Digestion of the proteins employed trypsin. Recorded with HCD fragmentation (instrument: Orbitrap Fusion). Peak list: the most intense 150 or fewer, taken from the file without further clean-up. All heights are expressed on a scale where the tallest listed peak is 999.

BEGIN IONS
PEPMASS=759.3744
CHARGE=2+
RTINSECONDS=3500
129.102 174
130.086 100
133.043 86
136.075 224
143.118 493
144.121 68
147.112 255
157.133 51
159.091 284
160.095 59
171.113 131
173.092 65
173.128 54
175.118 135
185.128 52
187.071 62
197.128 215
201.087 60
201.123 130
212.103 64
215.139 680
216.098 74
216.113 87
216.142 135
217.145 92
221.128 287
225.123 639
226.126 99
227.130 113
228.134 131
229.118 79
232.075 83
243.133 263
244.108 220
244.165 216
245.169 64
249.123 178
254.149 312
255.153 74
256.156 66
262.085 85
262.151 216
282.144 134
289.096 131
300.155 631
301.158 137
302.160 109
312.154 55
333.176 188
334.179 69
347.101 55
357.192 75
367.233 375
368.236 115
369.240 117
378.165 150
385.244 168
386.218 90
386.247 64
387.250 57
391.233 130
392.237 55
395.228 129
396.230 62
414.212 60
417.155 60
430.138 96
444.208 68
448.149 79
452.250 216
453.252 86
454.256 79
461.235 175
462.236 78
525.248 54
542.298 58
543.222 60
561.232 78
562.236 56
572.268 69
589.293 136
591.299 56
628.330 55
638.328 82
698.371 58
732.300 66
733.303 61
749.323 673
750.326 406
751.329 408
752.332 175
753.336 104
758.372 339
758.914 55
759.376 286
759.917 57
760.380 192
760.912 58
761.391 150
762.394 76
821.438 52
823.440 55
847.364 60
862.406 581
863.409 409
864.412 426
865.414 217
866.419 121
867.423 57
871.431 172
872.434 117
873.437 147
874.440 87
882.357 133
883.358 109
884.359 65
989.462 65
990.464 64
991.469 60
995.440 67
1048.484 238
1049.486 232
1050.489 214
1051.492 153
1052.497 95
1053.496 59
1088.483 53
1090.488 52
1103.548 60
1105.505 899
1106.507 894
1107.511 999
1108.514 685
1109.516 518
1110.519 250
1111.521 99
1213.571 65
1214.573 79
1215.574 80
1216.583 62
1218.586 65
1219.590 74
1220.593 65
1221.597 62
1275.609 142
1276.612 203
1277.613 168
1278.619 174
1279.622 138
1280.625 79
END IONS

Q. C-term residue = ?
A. It is lysine (K).

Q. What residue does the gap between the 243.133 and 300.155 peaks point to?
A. A residue mass of 57.021, that of glycine (G), matches the observed gap of 57.022.

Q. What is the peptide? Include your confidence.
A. ELGIGWIC[Carbamidomethyl]QQGEK
Confidence: confident

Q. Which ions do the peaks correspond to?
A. 147.11 [y1] | 333.18 [y3] | 461.24 [y4] | 589.29 [y5] | 749.32 [y6] | 862.41 [y7] | 1048.48 [y8] | 1105.51 [y9] | 1218.59 [y10] | 1275.61 [y11] | 243.13 [b2] | 300.16 [b3] | 129.10 [y1-H2O] | 130.09 [y1-NH3] | 444.21 [y4-NH3] | 572.27 [y5-NH3] | 732.30 [y6-NH3] | 1088.48 [y9-NH3] | 225.12 [b2-H2O] | 282.14 [b3-H2O] | 395.23 [b4-H2O] | 452.25 [b5-H2O] | 638.33 [b6-H2O] | 215.14 [a2] | 759.38 [precursor^2] | 143.12 [LG-CO internal] | 171.11 [LG internal] | 187.07 [GE internal] | 216.11 [GW-CO internal] | 228.13 [GIG internal] | 244.11 [GW internal] | 289.10 [C[Carbamidomethyl]Q internal] | 357.19 [IGW internal] | 414.21 [GIGW internal] | 417.16 [C[Carbamidomethyl]QQ internal] | 133.04 [imm. C(cam)] | 159.09 [imm. W] | 144.12 [LG-CO internal+i] | 160.10 [imm. W+i] | 216.14 [a2+i] | 226.13 [b2-H2O+i] | 301.16 [b3+i] | 334.18 [y3+i] | 396.23 [b4-H2O+i] | 453.25 [b5-H2O+i] | 462.24 [y4+i] | 733.30 [y6-NH3+i] | 750.33 [y6+i] | 863.41 [y7+i] | 864.41 [y7+2i] | 865.41 [y7+3i] | 1049.49 [y8+i] | 1050.49 [y8+2i] | 1051.49 [y8+3i] | 1106.51 [y9+i] | 1107.51 [y9+2i] | 1108.51 [y9+3i] | 1219.59 [y10+i] | 1220.59 [y10+2i] | 1221.60 [y10+3i] | 1276.61 [y11+i] | 1277.61 [y11+2i] | 1278.62 [y11+3i]

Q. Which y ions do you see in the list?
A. y1, y3, y4, y5, y6, y7, y8, y9, y10 and y11.